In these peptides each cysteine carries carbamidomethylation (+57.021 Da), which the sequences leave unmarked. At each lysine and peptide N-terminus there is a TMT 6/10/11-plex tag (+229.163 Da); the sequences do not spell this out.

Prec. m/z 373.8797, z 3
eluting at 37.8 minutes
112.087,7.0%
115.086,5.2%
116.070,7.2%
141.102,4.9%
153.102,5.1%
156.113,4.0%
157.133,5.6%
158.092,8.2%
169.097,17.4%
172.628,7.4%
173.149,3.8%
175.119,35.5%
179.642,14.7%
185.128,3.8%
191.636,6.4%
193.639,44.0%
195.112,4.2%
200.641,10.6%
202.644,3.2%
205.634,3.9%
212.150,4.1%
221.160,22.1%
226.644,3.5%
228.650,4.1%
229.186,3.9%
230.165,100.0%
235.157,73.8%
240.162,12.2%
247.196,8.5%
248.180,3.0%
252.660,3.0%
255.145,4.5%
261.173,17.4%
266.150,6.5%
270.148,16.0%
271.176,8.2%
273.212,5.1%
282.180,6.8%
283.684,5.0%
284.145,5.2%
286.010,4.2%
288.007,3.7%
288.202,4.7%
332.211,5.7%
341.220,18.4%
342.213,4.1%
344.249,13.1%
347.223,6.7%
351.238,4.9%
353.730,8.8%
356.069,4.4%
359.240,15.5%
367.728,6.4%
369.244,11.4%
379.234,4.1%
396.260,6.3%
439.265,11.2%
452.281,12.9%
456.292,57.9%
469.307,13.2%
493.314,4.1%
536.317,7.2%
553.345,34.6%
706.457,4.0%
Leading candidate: T[Phospho]RPPALR
Probability: 70%
Competing matches: nothing close
Explained peaks: 235.157 -> b2-H3PO4++, 456.292 -> y4, 175.119 -> y1, 553.345 -> y5, 341.220 -> prec-H3PO4+++, 169.097 -> int. PA, 359.240 -> y3, 469.307 -> b2-H3PO4, 439.265 -> y4-NH3, 271.176 -> y2-NH3, 158.092 -> y1-NH3, 536.317 -> y5-NH3, 112.087 -> immonium R-NH3, 282.180 -> int. PAL, 266.150 -> int. PPA, 367.728 -> b5-H3PO4++, 332.211 -> b4-H3PO4++, 157.133 -> int. AL-CO, 284.145 -> b2++, 283.684 -> b3-H3PO4++, 141.102 -> int. PA-CO, 288.202 -> y2, 195.112 -> int. PP, 379.234 -> int. PPAL, 228.650 -> y4++, 342.213 -> y3-NH3, 185.128 -> int. AL

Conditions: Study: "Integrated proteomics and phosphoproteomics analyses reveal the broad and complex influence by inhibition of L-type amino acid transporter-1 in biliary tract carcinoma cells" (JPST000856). Sample species: Homo sapiens. Conditions of this sample: strain: HuCCT1; material: biliary tract cancer cells; extract: IMAC phosphopeptide enrichment. The sample was digested using trypsin. Note that the instrument was Q Exactive.